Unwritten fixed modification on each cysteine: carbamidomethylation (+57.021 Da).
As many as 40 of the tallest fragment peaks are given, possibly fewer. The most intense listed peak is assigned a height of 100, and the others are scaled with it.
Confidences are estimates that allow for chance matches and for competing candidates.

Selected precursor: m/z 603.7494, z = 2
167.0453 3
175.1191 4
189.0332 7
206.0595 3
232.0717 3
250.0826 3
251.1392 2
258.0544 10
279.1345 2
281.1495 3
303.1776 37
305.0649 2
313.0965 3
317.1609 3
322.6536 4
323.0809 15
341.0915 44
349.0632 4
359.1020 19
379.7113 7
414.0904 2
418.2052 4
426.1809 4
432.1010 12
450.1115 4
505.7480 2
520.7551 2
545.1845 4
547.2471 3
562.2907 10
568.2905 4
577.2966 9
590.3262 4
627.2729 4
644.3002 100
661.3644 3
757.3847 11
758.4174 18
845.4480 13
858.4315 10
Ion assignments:
175.1191 y1
303.1776 y2
418.2052 y3
547.2471 y4
644.3002 y5
322.6536 y5^2+
757.3847 y6
858.4315 y7
189.0332 b1
349.0632 b2
450.1115 b3
627.2729 y5-NH3
432.1010 b3-H2O
545.1845 b4-H2O
Leading candidate: (+27.99)-CCTLPEDQR 0.90
Monoisotopic mass: 1205.4805 Da
Explained intensity: 52%
Bonds covered: 8 of 8
Protein: Albumin (Alb, P07724)
Neutral mass: 1205.484 Da
Residues the ladder does not order: none

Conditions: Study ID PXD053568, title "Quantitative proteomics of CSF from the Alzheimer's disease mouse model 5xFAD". The sample was prepared from Mus musculus. 5 µL CSF digested with LysC/trypsin in ammonium bicarbonate with deoxycholate, reduced and alkylated, STAGE-tip C18 desalting; EASY-nLC 1000, 120 min gradient, Q Exactive HF, DDA and DIA; label-free quantification. Conditions of this sample: material: cerebrospinal fluid. Protein cleavage by trypsin. Acquired on Q Exactive HF with HCD.